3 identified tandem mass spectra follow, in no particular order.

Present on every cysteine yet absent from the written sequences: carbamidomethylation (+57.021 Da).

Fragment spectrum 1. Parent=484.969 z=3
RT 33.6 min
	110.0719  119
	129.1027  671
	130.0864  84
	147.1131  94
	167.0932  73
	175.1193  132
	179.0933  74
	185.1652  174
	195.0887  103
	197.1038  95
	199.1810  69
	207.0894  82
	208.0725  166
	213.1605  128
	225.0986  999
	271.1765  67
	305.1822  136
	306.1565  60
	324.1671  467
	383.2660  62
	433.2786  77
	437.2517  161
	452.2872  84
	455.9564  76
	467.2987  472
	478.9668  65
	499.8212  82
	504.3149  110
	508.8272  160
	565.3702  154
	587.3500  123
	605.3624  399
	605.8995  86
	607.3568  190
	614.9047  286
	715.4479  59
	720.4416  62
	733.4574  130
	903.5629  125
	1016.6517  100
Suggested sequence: SHVIIGLKTAKGTK (confident)
Elemental formula: C65H117N19O18; Calculated mass: 1451.8824 Da; Explained intensity: 83%; Organism: Homo sapiens; Residues the ladder does not order: G12-T13
Labelled peaks: 147.11 -> y1 | 305.18 -> y3 | 433.28 -> y4 | 504.31 -> y5 | 605.36 -> y6 | 733.46 -> y7 | 903.56 -> y9 | 452.29 -> y9^2 | 1016.65 -> y10 | 508.83 -> y10^2 | 565.37 -> y11^2 | 614.90 -> y12^2 | 455.96 -> y13^3 | 225.10 -> b2 | 324.17 -> b3 | 437.25 -> b4 | 607.36 -> b6 | 720.44 -> b7 | 129.10 -> y1-H2O | 130.09 -> y1-NH3 | 587.35 -> y6-H2O | 715.45 -> y7-H2O | 499.82 -> y10-H2O^2 | 605.90 -> y12-H2O^2 | 207.09 -> b2-H2O | 306.16 -> b3-H2O | 197.10 -> a2 | 478.97 -> precursor-H2O^3 | 185.17 -> int. VI-CO | 213.16 -> int. VI | 383.27 -> int. VIIG | 110.07 -> imm H

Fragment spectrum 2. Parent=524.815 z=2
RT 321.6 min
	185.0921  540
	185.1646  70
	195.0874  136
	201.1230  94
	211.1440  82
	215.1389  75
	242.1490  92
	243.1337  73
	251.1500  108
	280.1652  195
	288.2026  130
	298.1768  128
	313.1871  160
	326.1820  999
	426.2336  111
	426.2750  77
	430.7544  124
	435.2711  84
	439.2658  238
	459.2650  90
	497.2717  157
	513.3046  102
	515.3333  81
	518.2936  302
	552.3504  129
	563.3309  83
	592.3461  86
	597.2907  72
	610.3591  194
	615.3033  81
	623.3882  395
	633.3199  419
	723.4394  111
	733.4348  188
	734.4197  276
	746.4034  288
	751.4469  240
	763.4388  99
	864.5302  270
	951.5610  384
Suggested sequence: PSIQALIHGL (confident)
Elemental formula: C48H81N13O13; Calculated mass: 1047.6077 Da; Explained intensity: 71%; Organism: Homo sapiens; Residues the ladder does not order: none
Labelled peaks: 326.18 -> y3 | 439.27 -> y4 | 552.35 -> y5 | 623.39 -> y6 | 751.45 -> y7 | 864.53 -> y8 | 951.56 -> y9 | 185.09 -> b2 | 298.18 -> b3 | 426.23 -> b4 | 497.27 -> b5 | 610.36 -> b6 | 723.44 -> b7 | 430.75 -> b8^2 | 459.27 -> b9^2 | 734.42 -> y7-NH3 | 280.17 -> b3-H2O | 592.35 -> b6-H2O | 195.09 -> int. HG | 201.12 -> int. SI | 242.15 -> int. IQ | 251.15 -> int. IH | 313.19 -> int. IQA | 435.27 -> int. ALIH

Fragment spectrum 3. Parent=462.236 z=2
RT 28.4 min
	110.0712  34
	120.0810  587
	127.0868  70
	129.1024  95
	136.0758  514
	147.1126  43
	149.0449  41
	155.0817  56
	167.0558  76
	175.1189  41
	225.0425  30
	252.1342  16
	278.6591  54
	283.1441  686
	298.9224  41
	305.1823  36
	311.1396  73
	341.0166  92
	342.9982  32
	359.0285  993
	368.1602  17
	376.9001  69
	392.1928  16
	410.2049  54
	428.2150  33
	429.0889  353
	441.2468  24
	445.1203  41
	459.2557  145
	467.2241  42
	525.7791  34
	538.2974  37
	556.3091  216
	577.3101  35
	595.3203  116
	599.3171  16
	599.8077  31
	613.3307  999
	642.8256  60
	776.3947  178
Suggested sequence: FYGPPGTGK (confident)
Elemental formula: C44H62N10O12; Calculated mass: 922.4549 Da; Explained intensity: 66%; Residues the ladder does not order: P5-G6, T7-G8
Labelled peaks: 147.11 -> y1 | 305.18 -> y3 | 459.26 -> y5 | 556.31 -> y6 | 278.66 -> y6^2 | 613.33 -> y7 | 776.39 -> y8 | 311.14 -> b2 | 368.16 -> b3 | 129.10 -> y1-H2O | 441.25 -> y5-H2O | 538.30 -> y6-H2O | 595.32 -> y7-H2O | 283.14 -> a2 | 127.09 -> int. GP-CO | 155.08 -> int. GP | 252.13 -> int. GPP | 410.20 -> int. PPGTG | 120.08 -> imm F | 136.08 -> imm Y

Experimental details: This one is from Homo sapiens. Peptides were fragmented with HCD.